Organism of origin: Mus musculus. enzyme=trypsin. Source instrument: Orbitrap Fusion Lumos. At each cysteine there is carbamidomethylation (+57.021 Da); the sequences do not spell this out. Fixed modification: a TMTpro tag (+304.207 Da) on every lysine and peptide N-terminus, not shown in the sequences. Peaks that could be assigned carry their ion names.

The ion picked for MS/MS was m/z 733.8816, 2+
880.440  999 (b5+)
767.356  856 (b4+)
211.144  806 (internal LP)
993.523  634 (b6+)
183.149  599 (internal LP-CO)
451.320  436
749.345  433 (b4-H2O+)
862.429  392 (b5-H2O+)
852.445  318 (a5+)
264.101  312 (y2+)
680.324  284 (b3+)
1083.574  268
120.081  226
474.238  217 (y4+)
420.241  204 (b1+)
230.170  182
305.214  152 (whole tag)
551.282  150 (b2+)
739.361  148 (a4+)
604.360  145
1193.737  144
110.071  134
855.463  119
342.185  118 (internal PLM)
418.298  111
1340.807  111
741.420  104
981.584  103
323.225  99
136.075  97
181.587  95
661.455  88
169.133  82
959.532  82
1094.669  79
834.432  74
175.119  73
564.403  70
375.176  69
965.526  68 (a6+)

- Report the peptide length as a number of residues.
  It contains 10 residues.

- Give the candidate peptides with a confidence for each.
  * DMESLLPLMN (prob. 0.99)

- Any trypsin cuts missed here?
  Count: 0.

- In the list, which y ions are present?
  y2 and y4.

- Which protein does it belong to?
  PAT complex subunit CCDC47 (Ccdc47, Q9D024), residues 375 to 384.

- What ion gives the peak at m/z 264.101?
  The peak at m/z 264.101 comes from y2+, that is, the last 2 residues (MN), charge 1+.